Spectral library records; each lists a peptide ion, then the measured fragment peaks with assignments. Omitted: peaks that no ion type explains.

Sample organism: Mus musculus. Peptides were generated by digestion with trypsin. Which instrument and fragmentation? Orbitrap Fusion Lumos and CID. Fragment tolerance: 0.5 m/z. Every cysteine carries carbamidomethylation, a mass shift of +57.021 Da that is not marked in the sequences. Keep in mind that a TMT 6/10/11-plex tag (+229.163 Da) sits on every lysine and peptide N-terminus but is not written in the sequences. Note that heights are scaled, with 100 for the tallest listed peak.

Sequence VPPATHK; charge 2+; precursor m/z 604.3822
879.47   100 "y6+"
440.25   94 "y6++"
329.19   41 "b1+"
301.19   16 "a1+"
880.40   14 "y6+ iso1"
376.20   8 "y1+"
391.77   5 "y5++"
431.20   5 "y6-H2O++"
782.42   4 "y5+"
513.24   4 "y2+"
595.39   4 "parent-H2O++"
861.40   3 "y6-H2O+"
832.44   3 "b6+"
685.37   2 "y4+"
614.35   2 "y3+"
695.48   2 "b5+"
594.31   1 "b4+"
Assignment confidence: 0.99

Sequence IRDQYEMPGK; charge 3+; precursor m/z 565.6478
517.83   100 "b6++"
530.31   94 "y3+"
583.37   55 "b7++"
559.80   33 "parent-H2O+++"
376.27   28 "y1+"
661.36   24 "y4+"
433.28   24 "y2+"
307.77   24 "b3++"
265.70   22 "y3++"
531.29   16 "y3+ iso1"
660.35   15 "b9++"
453.42   11 "b5++"
725.38   11 "b4-NH3+"
1165.53   10 "b7+"
1034.47   8 "b6+"
790.34   7 "y5+"
371.87   7 "b4++"
614.22   6 "b3+"
1035.49   6 "b6+ iso1"
662.35   6 "y4+ iso1"
631.86   5 "b8++"
1166.62   5 "b7+ iso1"
Assignment confidence: 0.99

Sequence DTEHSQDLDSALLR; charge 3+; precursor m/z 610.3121
521.73   100 "b7++"
604.35   75 "parent-H2O+++"
578.38   60 "b8++"
559.34   59 "y5+"
575.22   51 "b3+"
356.78   46 "b4++"
635.85   42 "b9++"
902.46   36 "y8+"
674.35   32 "y6+"
712.31   32 "b4+"
455.31   31 "y4-NH3+"
787.41   29 "y7+"
512.89   27 "b7-H2O++"
464.20   23 "b6++"
626.88   23 "b9-H2O++"
675.33   17 "y6+ iso1"
771.49   15 "b12++"
576.21   15 "b3+ iso1"
560.24   14 "y5+ iso1"
713.38   14 "b4+ iso1"
1030.53   13 "y9+"
569.44   13 "b8-H2O++"
1117.42   12 "y10+"
705.72   12 "b11-H2O++"
Assignment confidence: 0.99

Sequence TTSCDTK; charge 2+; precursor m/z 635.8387
477.27   100 "y2+"
794.31   92 "b5+"
626.92   29 "parent-H2O++"
795.30   24 "b5+ iso1"
940.39   17 "y6+"
839.37   12 "y5+"
478.23   12 "y2+ iso1"
331.16   9 "b1+"
752.37   8 "y4+"
592.26   7 "y3+"
376.20   7 "y1+"
432.23   6 "b2+"
895.35   5 "b6+"
519.26   5 "b3+"
941.39   4 "y6+ iso1"
840.37   4 "y5+ iso1"
303.18   3 "a1+"
679.31   3 "b4+"
896.41   2 "b6+ iso1"
Assignment confidence: 0.99